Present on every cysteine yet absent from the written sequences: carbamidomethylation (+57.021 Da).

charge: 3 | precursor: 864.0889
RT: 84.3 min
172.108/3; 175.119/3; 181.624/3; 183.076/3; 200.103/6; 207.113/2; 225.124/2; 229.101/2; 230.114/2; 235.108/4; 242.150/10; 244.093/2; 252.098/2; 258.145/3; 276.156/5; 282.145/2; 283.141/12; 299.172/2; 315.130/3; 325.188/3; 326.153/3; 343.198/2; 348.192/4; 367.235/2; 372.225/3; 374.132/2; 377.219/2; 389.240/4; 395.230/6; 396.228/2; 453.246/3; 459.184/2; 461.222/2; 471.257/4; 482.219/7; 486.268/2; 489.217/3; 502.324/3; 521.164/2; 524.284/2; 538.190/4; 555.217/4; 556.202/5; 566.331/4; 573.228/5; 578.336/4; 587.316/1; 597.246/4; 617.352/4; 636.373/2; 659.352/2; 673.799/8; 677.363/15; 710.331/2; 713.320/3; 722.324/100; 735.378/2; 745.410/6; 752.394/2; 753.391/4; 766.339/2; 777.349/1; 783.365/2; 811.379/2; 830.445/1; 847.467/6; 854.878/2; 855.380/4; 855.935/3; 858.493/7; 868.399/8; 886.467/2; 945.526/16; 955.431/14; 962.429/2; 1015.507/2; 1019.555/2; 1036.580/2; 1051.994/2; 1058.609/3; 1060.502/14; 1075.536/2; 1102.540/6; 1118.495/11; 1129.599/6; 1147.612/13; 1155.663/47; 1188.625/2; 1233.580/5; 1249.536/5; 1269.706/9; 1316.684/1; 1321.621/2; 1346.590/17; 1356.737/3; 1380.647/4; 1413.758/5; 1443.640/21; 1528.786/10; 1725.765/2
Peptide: LQTQPPSLPGQPPMYSGTIDCFR, 0.99
Formula: C114H176N30O35S2; Matched intensity: 54%; Bonds covered: 17 of 22; Precursor neutral mass: 2589.245 Da
Assignments: y1 at 175.119; b2-NH3 at 225.124; int PM at 229.101; int QT at 230.114; b2 at 242.150; int PPS at 282.145; int PGQ at 283.141; b3-H2O at 325.188; int PPM at 326.153; b3 at 343.198; int PPSL at 395.230; int LPGQ at 396.228; b4-H2O at 453.246; b4 at 471.257; y3 at 482.219; int PPMY at 489.217; y4 at 597.246; y11²⁺ at 673.799; y5 at 710.331; y12-H2O²⁺ at 713.320; y12²⁺ at 722.324; b7 at 752.394; y13-H2O²⁺ at 777.349; y6 at 811.379; b8-H2O at 847.467; y15-NH3²⁺ at 854.878; y15-NH3²⁺ iso1 at 855.380; y7 at 868.399; y8 at 955.431; b10 at 1019.555; y19-NH3²⁺ at 1051.994; y19²⁺ at 1060.502; y9 at 1118.495; b11-H2O at 1129.599; b11 at 1147.612; y10 at 1249.536; y11 at 1346.590; y12 at 1443.640; y15 at 1725.765
Further peaks fit a co-eluting peptide: AQDGSNPLSLQDLIEK (2+), giving b2 at 200.103; y2 at 276.156; b3 at 315.130; y3 at 389.240; b5 at 459.184; y4 at 502.324; b6 at 573.228; y5 at 617.352; y6 at 745.410; b8 at 783.365; y7 at 858.493; y8 at 945.526; y9 at 1058.609; y10 at 1155.663; y11 at 1269.706; y12 at 1356.737; y13 at 1413.758; y14 at 1528.786

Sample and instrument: Sample source (organism): Cricetulus griseus. Digest: trypsin. How were the spectra acquired? On Orbitrap Eclipse, using HCD.